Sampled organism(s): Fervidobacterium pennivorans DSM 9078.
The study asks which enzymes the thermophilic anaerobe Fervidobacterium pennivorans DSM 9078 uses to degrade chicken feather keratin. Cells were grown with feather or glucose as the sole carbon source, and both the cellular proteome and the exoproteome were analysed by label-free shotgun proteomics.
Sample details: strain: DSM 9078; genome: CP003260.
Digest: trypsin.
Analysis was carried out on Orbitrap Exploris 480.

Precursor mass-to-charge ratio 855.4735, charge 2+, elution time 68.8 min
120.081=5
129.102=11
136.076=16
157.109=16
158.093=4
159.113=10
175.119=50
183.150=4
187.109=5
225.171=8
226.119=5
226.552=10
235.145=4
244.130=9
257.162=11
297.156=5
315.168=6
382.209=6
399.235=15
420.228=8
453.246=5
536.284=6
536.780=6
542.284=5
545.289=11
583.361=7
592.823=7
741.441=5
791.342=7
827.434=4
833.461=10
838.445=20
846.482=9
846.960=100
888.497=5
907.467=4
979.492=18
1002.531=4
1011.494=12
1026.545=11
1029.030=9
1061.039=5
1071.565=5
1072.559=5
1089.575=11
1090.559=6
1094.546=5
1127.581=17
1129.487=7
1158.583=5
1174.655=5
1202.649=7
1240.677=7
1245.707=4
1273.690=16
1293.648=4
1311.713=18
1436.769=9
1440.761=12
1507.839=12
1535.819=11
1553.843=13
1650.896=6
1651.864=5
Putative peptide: RIEAITGFNSLAYVR, probability 0.99
Modifications: none | Formula: C77H124N22O22 | Calculated mass: 1708.9261 Da | Mass error: +3.7 ppm | Explained intensity: 68% | Bond coverage: 13 of 14 | Protein match: Alanine--tRNA ligase (alaS, H9U9P0) | Position in protein: 688-702 | Species: Fervidobacterium pennivorans | Measured neutral mass: 1708.932 Da | Residues whose order the peaks leave open: G7-F8
Fragment annotation:
Imm-F	120.081
Imm-Y	136.076
y(1)-H2O+	157.109
y(1)-NH3+	158.093
y(1)+	175.119
y(2)-NH3+	257.162
internal NSL-H2O	297.156
internal NSL	315.168
b(3)-NH3+	382.209
b(3)+	399.235
y(3)-NH3+	420.228
b(4)-NH3+	453.246
b(10)-H2O++	536.284
b(10)-NH3++	536.780
b(10)++	545.289
b(5)+	583.361
b(11)-H2O++	592.823
precursor-NH3++	846.960
b(8)+	888.497
b(9)+	1002.531
y(9)+	1026.545
b(10)-H2O+	1071.565
b(10)-NH3+	1072.559
b(10)+	1089.575
y(10)+	1127.581
a(11)+	1174.655
b(11)+	1202.649
y(11)+	1240.677
a(12)+	1245.707
b(12)+	1273.690
y(12)+	1311.713
b(13)+	1436.769
y(13)+	1440.761
a(14)+	1507.839
b(14)+	1535.819
y(14)+	1553.843